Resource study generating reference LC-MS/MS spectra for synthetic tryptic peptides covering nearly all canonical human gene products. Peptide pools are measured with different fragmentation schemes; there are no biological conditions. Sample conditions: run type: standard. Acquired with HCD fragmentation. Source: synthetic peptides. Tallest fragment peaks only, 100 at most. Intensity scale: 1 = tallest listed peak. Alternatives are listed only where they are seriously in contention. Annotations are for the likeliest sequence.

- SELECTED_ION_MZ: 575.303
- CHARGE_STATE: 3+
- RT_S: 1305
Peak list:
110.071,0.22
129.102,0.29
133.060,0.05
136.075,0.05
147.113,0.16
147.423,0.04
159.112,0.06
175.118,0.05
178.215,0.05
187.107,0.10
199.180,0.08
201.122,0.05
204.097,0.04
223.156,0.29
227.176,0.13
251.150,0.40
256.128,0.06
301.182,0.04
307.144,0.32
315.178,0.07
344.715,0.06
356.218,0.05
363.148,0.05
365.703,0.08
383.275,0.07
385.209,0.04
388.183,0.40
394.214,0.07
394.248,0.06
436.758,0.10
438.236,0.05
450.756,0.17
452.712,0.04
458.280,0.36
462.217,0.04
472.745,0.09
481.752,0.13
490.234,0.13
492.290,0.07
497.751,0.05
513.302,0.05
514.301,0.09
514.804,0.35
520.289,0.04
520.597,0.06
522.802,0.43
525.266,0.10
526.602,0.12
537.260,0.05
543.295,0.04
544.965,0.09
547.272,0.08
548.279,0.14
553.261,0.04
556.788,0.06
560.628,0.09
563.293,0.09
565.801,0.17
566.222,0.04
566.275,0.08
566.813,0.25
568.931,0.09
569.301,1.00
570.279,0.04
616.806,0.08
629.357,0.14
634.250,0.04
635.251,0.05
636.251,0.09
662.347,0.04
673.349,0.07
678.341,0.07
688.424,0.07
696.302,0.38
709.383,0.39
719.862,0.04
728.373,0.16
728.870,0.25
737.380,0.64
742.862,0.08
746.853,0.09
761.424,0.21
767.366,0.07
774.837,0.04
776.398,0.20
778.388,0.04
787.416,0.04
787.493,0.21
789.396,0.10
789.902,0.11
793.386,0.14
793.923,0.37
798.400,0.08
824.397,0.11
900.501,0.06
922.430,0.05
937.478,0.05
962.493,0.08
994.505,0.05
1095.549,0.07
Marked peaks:
147.113 → y1+ +K
307.144 → y2+ +C[+57.0215]
696.302 → y5+ +PYE
824.397 → y6+ +K
937.478 → y7+ +I
994.505 → y8+ +G
497.751 → y8++
1095.549 → y9+ +T
548.279 → y9++
616.806 → y10++ +H
673.349 → y11++ +I
737.380 → y12++ +Q
793.923 → y13++ +I
251.150 → b2+ +HI
492.290 → b4+ +QI
629.357 → b5+ +H
315.178 → b5++
365.703 → b6++ +T
787.416 → b7+ +G
394.214 → b7++
900.501 → b8+ +I
450.756 → b8++
514.804 → b9++ +K
709.383 → b12++ +PYE
789.396 → b13++ +C[+57.0215]
129.102 → y1-H2O+
728.373 → y12-H2O++
728.870 → y12-NH3++
385.209 → b7-H2O++
223.156 → a2+
569.301 → p-H2O+++
110.071 → immonium H
136.075 → immonium Y
789.902 → b13++ iso1
Top hit: HIQIHTGIKPYEC[+57.0215]K - confident, 99%
Mods: carbamidomethylation on C13; Elemental formula: C77H122N22O21S; Measured neutral mass: 1722.887 Da